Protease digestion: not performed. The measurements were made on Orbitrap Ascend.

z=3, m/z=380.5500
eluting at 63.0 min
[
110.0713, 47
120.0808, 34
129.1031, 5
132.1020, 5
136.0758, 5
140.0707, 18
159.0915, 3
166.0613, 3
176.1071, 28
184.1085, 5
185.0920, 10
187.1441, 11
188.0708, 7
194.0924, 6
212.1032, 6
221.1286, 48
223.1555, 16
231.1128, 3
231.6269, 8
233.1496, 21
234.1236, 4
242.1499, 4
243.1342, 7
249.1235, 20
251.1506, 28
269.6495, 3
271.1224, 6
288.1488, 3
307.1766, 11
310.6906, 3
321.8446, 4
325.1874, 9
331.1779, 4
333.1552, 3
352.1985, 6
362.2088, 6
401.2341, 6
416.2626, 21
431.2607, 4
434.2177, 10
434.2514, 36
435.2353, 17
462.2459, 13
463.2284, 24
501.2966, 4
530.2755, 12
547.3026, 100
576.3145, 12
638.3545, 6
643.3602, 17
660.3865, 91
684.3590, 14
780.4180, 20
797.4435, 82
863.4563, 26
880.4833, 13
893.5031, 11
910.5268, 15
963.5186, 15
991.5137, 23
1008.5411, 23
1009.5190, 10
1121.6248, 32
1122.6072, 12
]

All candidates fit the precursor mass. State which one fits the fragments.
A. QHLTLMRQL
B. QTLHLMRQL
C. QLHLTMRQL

B (QTLHLMRQL). How many b and y ions does each candidate match? 6 for A, 8 for B and 6 for C.

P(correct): 99%
What each peak is:
m/z 110.0713: H immonium
m/z 132.1020: y1
m/z 212.1032: b2-H2O
m/z 223.1555: internal LH-CO
m/z 231.6269: b4-H2O^2
m/z 242.1499: y2-H2O
m/z 243.1342: y2-NH3
m/z 251.1506: internal LH
m/z 288.1488: internal MR
m/z 325.1874: b3-H2O
m/z 352.1985: internal TLH
m/z 401.2341: internal LMR
m/z 416.2626: y3
m/z 462.2459: b4-H2O
m/z 463.2284: b4-NH3
m/z 530.2755: y4-NH3
m/z 547.3026: y4
m/z 576.3145: b5-NH3
m/z 643.3602: y5-NH3
m/z 660.3865: y5
m/z 780.4180: y6-NH3
m/z 797.4435: y6
m/z 863.4563: b7-NH3
m/z 880.4833: b7
m/z 893.5031: y7-NH3
m/z 910.5268: y7
m/z 991.5137: b8-NH3
m/z 1008.5411: b8